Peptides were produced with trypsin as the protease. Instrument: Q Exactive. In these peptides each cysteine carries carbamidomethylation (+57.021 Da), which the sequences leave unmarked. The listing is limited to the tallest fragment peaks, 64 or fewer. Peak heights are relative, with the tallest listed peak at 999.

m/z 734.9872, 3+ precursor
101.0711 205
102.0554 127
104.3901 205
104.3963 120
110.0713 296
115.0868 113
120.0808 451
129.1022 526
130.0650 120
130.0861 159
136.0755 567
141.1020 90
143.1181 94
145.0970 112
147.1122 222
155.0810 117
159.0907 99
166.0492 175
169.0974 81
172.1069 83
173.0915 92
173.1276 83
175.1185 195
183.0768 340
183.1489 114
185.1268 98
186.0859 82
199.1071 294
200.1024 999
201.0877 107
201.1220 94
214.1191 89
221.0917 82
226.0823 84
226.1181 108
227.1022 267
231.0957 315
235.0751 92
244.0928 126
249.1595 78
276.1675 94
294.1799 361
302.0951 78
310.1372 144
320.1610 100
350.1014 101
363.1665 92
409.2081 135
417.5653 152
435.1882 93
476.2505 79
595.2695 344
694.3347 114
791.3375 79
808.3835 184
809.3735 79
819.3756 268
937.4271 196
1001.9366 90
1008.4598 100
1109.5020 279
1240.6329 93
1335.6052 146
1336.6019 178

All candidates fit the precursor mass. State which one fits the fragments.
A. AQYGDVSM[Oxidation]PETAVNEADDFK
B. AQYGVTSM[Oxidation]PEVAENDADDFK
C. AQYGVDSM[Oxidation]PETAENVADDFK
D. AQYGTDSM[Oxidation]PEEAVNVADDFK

C

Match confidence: almost certain, 99%
What each peak is:
mz,ion
101.0711,imm. Q
102.0554,imm. E
120.0808,imm. F
129.1022,y1-H2O
130.0861,y1-NH3
136.0755,imm. Y
145.0970,TA-CO internal
147.1122,y1
155.0810,TA-H2O internal
172.1069,a2
173.0915,TA internal
183.0768,b2-NH3
199.1071,PE-CO internal
200.1024,b2
201.0877,AE internal
214.1191,NV internal
221.0917,YG internal
226.0823,EN-H2O internal
227.1022,PE internal
231.0957,ET internal
235.0751,SM[Oxidation] internal
244.0928,EN internal
276.1675,y2-H2O
294.1799,y2
302.0951,ADD internal
320.1610,YGV internal
350.1014,DSM[Oxidation] internal
363.1665,b3
409.2081,y3
435.1882,YGVD internal
595.2695,y5
694.3347,y6
808.3835,y7
937.4271,y8
1008.4598,y9
1109.5020,y10
1335.6052,y12
1336.6019,y12 M+1